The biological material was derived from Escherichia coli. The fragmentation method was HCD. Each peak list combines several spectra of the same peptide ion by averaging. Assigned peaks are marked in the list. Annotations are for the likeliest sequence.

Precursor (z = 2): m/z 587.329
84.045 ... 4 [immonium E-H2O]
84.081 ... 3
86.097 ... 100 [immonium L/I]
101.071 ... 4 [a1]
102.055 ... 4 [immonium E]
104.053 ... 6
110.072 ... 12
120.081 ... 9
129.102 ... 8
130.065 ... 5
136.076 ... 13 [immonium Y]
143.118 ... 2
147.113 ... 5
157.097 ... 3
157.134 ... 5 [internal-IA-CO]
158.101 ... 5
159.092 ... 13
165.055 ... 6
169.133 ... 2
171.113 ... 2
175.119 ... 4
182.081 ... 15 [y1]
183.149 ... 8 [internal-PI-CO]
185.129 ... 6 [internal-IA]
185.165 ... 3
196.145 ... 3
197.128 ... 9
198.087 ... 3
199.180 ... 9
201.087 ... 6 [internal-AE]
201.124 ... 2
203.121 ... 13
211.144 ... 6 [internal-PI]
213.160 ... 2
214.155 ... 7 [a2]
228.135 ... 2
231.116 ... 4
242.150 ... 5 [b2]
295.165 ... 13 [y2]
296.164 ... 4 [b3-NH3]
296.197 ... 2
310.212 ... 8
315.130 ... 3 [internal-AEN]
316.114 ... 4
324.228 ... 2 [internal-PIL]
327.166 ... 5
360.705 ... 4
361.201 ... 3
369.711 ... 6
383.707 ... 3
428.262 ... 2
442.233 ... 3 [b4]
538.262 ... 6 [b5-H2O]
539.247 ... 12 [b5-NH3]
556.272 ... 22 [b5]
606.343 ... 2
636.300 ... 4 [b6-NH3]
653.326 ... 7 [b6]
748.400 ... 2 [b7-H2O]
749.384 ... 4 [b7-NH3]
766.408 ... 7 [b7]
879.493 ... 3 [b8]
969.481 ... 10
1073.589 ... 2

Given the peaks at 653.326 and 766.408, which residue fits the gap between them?
Measured gap 113.082 versus residue mass 113.084: a match to leucine or isoleucine (L/I).

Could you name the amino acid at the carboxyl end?
Tyrosine, symbol Y.

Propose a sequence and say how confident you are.
QIAENPILLY
Probability: 99%
Competing matches: -

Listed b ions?
b2, b4, b5, b6, b7 and b8.

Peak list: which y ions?
y1 and y2.

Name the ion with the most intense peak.
m/z 86.097 is assigned as immonium L/I, that is, the immonium ion of leucine or isoleucine.